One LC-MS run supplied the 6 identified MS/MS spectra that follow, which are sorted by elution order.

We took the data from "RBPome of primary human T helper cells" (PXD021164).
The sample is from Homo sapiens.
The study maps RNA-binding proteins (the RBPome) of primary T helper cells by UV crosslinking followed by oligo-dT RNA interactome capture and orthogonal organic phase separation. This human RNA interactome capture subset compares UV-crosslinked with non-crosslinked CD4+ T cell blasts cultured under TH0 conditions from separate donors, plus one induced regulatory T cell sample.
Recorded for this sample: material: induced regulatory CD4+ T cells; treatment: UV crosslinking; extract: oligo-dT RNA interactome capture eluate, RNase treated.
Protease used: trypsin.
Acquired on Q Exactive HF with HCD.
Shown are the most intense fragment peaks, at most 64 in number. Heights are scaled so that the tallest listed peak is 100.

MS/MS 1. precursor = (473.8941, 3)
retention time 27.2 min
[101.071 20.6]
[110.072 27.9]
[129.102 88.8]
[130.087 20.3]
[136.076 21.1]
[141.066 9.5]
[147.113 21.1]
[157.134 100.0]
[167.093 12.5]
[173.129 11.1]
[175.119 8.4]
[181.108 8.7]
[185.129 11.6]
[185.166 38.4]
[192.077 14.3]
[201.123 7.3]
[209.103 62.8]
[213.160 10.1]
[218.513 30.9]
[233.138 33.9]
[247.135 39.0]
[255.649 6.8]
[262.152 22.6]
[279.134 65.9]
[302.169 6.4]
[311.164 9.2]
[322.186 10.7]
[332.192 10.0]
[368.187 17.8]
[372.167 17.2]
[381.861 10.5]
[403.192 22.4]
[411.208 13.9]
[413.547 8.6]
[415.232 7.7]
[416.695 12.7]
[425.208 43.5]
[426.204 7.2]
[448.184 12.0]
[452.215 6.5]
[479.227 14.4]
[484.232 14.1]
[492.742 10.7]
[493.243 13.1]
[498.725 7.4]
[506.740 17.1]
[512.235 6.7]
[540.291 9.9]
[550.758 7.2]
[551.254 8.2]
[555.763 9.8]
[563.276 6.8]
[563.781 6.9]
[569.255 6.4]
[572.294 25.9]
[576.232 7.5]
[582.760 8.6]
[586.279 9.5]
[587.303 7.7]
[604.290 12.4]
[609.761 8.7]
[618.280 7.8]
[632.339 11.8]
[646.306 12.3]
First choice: AIAHYEQQM[Oxidation]GQK (90%)
Formula: C60H94N18O20S; Monoisotopic mass: 1418.6612 Da; Stretches of unproven order: A1-I2, H4-Q8, G10-Q11
Peak annotations: 147.113 y1; 332.192 y3; 479.227 y4; 582.760 y9 2+; 618.280 y10 2+; 185.129 b2; 129.102 y1-H2O; 130.087 y1-NH3; 415.232 y4-CH4SO; 550.758 y9-CH4SO 2+; 586.279 y10-CH4SO 2+; 609.761 y10-NH3 2+; 157.134 a2; 322.186 internal IAH; 372.167 internal AHY; 101.071 imm Q; 110.072 imm H; 136.076 imm Y

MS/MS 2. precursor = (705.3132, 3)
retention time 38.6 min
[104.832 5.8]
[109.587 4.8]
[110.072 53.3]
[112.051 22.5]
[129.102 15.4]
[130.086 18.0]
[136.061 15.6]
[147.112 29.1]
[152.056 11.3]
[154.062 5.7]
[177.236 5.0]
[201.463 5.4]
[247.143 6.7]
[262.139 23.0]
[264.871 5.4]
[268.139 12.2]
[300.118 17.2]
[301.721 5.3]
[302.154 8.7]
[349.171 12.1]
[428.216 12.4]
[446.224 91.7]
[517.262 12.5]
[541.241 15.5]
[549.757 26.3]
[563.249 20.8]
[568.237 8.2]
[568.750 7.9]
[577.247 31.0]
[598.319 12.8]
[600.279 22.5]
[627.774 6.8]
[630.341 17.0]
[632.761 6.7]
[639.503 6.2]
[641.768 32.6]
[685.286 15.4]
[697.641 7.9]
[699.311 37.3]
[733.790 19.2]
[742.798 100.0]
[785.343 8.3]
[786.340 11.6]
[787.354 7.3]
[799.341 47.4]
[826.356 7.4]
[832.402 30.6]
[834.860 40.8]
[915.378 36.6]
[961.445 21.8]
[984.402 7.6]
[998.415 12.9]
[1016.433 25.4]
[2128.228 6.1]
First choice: [Gln->pyro-Glu]-QRGSETGSETHESDLAPSDK (99%)
Formula: C84H132N26O38; Monoisotopic mass: 2112.9196 Da; Stretches of unproven order: Q1-R2, G3-E5, T6-G7
Peak annotations: 147.112 y1; 262.139 y2; 349.171 y3; 446.224 y4; 517.262 y5; 630.341 y6; 832.402 y8; 961.445 y9; 549.757 y10 2+; 600.279 y11 2+; 787.354 y15 2+; 268.139 b2; 541.241 b5; 699.311 b7; 786.340 b8; 915.378 b9; 1016.433 b10; 577.247 b11 2+; 641.768 b12 2+; 685.286 b13 2+; 742.798 b14 2+; 799.341 b15 2+; 834.860 b16 2+; 984.402 b19 2+; 129.102 y1-H2O; 130.086 y1-NH3; 428.216 y4-H2O; 998.415 b10-H2O; 568.237 b11-H2O 2+; 632.761 b12-H2O 2+; 733.790 b14-H2O 2+; 826.356 b16-NH3 2+; 300.118 internal PSD; 110.072 imm H

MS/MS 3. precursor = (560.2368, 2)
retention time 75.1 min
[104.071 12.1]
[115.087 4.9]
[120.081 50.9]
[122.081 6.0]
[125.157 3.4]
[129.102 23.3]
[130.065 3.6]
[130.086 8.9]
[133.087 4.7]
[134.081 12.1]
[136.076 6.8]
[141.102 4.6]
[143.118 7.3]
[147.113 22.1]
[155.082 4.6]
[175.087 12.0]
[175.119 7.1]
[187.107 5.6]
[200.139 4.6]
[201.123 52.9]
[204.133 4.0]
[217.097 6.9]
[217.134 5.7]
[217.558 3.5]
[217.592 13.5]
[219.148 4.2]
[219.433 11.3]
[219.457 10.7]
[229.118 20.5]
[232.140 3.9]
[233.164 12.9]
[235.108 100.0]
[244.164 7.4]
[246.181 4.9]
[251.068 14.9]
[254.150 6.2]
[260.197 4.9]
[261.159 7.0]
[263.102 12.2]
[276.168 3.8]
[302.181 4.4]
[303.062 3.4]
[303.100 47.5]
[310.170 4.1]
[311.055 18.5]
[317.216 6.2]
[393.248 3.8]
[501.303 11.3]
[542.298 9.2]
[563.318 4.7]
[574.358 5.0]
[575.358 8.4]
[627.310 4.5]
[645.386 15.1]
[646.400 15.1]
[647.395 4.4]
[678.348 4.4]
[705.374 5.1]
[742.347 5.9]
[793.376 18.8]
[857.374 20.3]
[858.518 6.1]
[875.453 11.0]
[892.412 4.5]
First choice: DFDDSM[Oxidation]FVK (99%)
Formula: C49H70N10O18S; Monoisotopic mass: 1118.4590 Da; Stretches of unproven order: D1-F2, S5-M6
Peak annotations: 147.113 y1; 246.181 y2; 393.248 y3; 627.310 y5; 742.347 y6; 857.374 y7; 263.102 b2; 129.102 y1-H2O; 130.086 y1-NH3; 563.318 y5-CH4SO; 678.348 y6-CH4SO; 793.376 y7-CH4SO; 235.108 a2; 120.081 imm F

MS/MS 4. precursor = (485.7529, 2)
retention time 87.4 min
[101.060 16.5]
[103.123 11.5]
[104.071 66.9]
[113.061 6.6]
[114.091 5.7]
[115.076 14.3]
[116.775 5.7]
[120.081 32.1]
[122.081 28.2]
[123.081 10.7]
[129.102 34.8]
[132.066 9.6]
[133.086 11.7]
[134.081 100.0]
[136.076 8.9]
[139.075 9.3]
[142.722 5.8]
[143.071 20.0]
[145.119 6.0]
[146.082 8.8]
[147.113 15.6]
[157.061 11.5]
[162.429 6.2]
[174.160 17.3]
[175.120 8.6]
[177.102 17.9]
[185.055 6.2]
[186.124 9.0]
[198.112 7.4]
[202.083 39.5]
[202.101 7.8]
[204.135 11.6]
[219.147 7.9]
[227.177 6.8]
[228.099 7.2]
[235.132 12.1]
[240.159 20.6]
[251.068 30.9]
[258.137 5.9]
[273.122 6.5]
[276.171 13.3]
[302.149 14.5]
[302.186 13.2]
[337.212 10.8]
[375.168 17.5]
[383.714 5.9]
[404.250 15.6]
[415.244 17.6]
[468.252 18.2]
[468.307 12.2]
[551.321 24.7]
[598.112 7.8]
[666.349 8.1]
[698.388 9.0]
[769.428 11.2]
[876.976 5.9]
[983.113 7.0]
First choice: SNAFFSLGK (99%)
Formula: C45H67N11O13; Monoisotopic mass: 969.4920 Da; Stretches of unproven order: S1-N2, S6-L7
Peak annotations: 147.113 y1; 204.135 y2; 404.250 y4; 551.321 y5; 698.388 y6; 769.428 y7; 202.083 b2; 273.122 b3; 129.102 y1-H2O; 186.124 y2-H2O; 185.055 b2-NH3; 120.081 imm F

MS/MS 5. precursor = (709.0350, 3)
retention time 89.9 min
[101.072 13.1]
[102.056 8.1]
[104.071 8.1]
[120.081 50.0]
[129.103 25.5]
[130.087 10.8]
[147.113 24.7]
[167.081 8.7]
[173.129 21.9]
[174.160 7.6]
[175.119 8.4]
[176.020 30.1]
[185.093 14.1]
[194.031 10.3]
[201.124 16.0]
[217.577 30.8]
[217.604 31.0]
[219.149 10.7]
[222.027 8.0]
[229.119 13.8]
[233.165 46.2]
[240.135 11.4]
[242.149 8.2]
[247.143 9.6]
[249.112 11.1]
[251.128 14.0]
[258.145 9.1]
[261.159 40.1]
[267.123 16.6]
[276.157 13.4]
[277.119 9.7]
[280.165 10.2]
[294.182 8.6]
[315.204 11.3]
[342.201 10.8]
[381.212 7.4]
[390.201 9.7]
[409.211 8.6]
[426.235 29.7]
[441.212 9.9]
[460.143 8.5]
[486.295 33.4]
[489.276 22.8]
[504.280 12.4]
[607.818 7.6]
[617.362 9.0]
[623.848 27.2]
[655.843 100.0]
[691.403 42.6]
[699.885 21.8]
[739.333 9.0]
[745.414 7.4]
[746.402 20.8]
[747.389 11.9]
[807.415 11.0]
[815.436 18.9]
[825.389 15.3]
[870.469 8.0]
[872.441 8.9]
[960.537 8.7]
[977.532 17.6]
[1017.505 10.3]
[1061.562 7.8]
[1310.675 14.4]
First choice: LFEPSLQPPVM[Oxidation]QQQPLEK (90%)
Formula: C96H153N23O29S; Monoisotopic mass: 2124.0925 Da; Stretches of unproven order: L1-F2, P4-Q7, P8-V10, P15-L16
Peak annotations: 147.113 y1; 276.157 y2; 486.295 y4; 870.469 y7; 1017.505 y8; 1310.675 y11; 655.843 y11 2+; 261.159 b2; 390.201 b3; 815.436 b7; 129.103 y1-H2O; 130.087 y1-NH3; 258.145 y2-H2O; 623.848 y11-CH4SO 2+; 233.165 a2; 294.182 internal PPV; 426.235 internal PSLQ; 101.072 imm Q; 102.056 imm E; 120.081 imm F

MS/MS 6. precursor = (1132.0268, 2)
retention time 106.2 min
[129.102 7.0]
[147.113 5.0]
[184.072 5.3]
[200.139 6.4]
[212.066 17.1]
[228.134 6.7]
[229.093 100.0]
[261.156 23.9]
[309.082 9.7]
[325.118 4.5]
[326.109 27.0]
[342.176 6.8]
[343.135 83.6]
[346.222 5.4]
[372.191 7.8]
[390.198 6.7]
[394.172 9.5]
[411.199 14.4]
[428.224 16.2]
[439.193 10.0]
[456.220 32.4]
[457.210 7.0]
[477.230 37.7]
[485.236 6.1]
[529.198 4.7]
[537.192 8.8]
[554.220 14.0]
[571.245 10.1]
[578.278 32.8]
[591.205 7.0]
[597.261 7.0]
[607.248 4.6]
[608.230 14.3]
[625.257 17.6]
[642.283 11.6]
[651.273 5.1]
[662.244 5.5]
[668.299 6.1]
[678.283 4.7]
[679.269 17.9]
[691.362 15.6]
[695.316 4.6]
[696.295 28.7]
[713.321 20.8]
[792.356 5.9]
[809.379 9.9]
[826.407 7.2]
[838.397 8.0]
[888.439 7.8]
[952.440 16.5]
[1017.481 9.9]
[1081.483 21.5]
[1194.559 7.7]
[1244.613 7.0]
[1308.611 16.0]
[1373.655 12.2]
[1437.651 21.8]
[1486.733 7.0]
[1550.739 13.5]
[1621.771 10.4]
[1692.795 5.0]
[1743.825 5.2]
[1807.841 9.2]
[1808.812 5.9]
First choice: NNNIDAAIENIENM[Oxidation]LTSENK (99%)
Formula: C91H151N27O38S; Monoisotopic mass: 2262.0434 Da; Stretches of unproven order: none
Peak annotations: 147.113 y1; 261.156 y2; 390.198 y3; 477.230 y4; 578.278 y5; 691.362 y6; 838.397 y7; 952.440 y8; 1081.483 y9; 1194.559 y10; 1308.611 y11; 1437.651 y12; 1550.739 y13; 1621.771 y14; 1807.841 y16; 229.093 b2; 343.135 b3; 456.220 b4; 571.245 b5; 642.283 b6; 713.321 b7; 826.407 b8; 129.102 y1-H2O; 372.191 y3-H2O; 888.439 y8-CH4SO; 1017.481 y9-CH4SO; 1244.613 y11-CH4SO; 1373.655 y12-CH4SO; 1486.733 y13-CH4SO; 212.066 b2-NH3; 326.109 b3-NH3; 439.193 b4-NH3; 554.220 b5-NH3; 625.257 b6-NH3; 695.316 b7-H2O; 696.295 b7-NH3; 809.379 b8-NH3; 428.224 a4; 200.139 internal NI-CO; 228.134 internal NI; 342.176 internal NNI